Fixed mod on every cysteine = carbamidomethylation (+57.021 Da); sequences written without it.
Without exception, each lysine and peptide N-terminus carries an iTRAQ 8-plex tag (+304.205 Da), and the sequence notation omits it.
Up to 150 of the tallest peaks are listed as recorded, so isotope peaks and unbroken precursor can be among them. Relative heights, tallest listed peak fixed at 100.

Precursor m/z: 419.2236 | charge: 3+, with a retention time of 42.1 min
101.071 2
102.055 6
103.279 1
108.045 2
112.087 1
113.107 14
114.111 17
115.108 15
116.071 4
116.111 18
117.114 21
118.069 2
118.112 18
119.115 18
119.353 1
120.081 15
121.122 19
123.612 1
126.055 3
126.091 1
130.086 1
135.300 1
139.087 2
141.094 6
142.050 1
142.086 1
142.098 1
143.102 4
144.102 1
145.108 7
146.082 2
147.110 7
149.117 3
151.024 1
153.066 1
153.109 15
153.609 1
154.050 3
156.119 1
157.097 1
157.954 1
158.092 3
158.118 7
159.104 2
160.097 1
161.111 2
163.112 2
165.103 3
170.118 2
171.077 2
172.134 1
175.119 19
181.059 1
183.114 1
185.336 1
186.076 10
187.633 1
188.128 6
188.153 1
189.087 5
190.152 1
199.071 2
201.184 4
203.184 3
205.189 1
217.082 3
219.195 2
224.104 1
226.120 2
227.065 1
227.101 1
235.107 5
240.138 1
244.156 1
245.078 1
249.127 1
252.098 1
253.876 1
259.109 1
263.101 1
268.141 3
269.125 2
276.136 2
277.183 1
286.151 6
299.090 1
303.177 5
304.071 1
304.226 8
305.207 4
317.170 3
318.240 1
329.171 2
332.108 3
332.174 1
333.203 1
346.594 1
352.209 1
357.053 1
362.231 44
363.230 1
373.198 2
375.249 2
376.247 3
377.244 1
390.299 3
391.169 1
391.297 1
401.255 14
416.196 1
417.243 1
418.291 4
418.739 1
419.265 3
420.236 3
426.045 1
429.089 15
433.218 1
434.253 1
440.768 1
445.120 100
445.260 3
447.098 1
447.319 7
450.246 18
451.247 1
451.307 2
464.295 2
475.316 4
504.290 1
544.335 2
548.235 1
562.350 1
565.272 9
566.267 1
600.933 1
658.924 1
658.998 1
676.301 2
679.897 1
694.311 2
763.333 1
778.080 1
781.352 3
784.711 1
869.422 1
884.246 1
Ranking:
* GLSEDFQR, probability 0.99
Share of listed intensity explained: 44% | Bond coverage: 7 of 7 | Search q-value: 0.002 | Precursor neutral mass: 1254.649 Da
Explained peaks: [(101.071, "imm Q"), (102.055, "imm E"), (112.087, "imm R-NH3"), (113.107, "reporter"), (114.111, "reporter"), (115.108, "reporter"), (116.111, "reporter"), (117.114, "reporter"), (118.112, "reporter"), (119.115, "reporter"), (121.122, "reporter"), (158.092, "y1-NH3"), (175.119, "y1"), (286.151, "y2-NH3"), (303.177, "y2"), (305.207, "intact tag"), (332.108, "internal SED"), (362.231, "b1"), (363.230, "b1 M+1"), (391.169, "y6++"), (433.218, "y3-NH3"), (447.319, "a2"), (450.246, "y3"), (451.247, "y3 M+1"), (475.316, "b2"), (544.335, "b3-H2O"), (548.235, "y4-NH3"), (562.350, "b3"), (565.272, "y4"), (566.267, "y4 M+1"), (676.301, "y5-H2O"), (694.311, "y5"), (763.333, "y6-H2O"), (781.352, "y6")]

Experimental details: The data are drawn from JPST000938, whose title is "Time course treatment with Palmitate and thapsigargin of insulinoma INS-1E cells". Source species: Rattus rattus. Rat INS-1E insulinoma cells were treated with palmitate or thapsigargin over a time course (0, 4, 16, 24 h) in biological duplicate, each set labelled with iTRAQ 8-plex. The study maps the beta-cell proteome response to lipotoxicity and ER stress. Sample details: material: INS-1E insulinoma cells; strain: INS-1E. The digestion used trypsin. The fragmentation method was HCD, and the measurements were made on LTQ Orbitrap Velos.